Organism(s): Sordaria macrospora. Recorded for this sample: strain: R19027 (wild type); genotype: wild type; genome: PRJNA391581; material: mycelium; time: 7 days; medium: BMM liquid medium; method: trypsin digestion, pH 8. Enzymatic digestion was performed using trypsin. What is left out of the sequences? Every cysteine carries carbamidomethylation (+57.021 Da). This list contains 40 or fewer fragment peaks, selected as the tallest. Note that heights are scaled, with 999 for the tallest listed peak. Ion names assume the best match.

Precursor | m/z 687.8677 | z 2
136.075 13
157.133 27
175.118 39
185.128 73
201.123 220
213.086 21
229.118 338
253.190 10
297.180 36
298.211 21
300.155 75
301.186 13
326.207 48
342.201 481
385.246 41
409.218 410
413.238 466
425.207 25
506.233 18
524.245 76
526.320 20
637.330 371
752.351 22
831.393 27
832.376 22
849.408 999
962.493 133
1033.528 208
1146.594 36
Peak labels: 175.118 y1 +R, 409.218 y3 +SF, 524.245 y4 +N[Deamidated], 637.330 y5 +L, 752.351 y6 +D, 849.408 y7 +P, 425.207 y7++, 962.493 y8 +I, 1033.528 y9 +A, 229.118 b2 +DI, 342.201 b3 +I, 413.238 b4 +A, 526.320 b5 +I, 506.233 y4-H2O, 831.393 y7-H2O, 832.376 y7-NH3, 201.123 a2, 385.246 a4, 157.133 int. IA-CO, 185.128 int. IA, 213.086 int. PD, 298.211 int. IIA
Possible identities:
1. DIIAIPDLN[Deamidated]SFR (99%)
Modified residues: deamidation on N9
Calculated mass: 1373.7191 Da
Precursor error: +1.3 ppm
Matched intensity: 95%
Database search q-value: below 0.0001
From protein: Glutamine synthetase (SMACR_05987, A0A8S8ZW67)
Position in protein: 65-76
Residues whose order the peaks leave open: D1-I2, S10-F11